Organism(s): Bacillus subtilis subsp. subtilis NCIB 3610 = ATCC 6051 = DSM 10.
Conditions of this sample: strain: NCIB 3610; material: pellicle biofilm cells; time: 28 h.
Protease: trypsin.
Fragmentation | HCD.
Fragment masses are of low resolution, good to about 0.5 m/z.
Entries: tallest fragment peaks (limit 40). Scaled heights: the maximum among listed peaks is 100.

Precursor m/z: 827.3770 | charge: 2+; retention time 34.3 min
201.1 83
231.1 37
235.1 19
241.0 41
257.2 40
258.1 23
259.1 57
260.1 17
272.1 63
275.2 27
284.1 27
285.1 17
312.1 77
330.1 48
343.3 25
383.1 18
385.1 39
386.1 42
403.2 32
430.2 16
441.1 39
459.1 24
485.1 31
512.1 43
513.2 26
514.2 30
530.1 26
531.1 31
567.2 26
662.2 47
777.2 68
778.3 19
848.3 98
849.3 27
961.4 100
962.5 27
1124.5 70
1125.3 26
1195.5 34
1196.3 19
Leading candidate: EEAEAYLADMQQQK (confidence 99%)
Mods: none | Formula: C69H108N18O27S | Theoretical neutral mass: 1652.7352 Da | Bond coverage: 11 of 13 | Protein's organism: Bacillus subtilis | Measured neutral mass: 1652.739 Da | Order taken from the database: Q13-K14
Ion assignments:
- y8, 961.4
- y7, 848.3
- b3-H2O, 312.1
- y9, 1124.5
- y6, 777.2
- b2, 259.1
- b3, 330.1
- y5, 662.2
- b5-H2O, 512.1
- y3-NH3, 386.1
- b2-H2O, 241.0
- y2-H2O, 257.2
- b4-H2O, 441.1
- y3-H2O, 385.1
- a2, 231.1
- y10, 1195.5
- y3, 403.2
- y4, 531.1
- y4-NH3, 514.2
- y7 isotope, 849.3
- y2, 275.2
- y8 isotope, 962.5
- b5, 530.1
- y9 isotope, 1125.3
- b4, 459.1
- y6 isotope, 778.3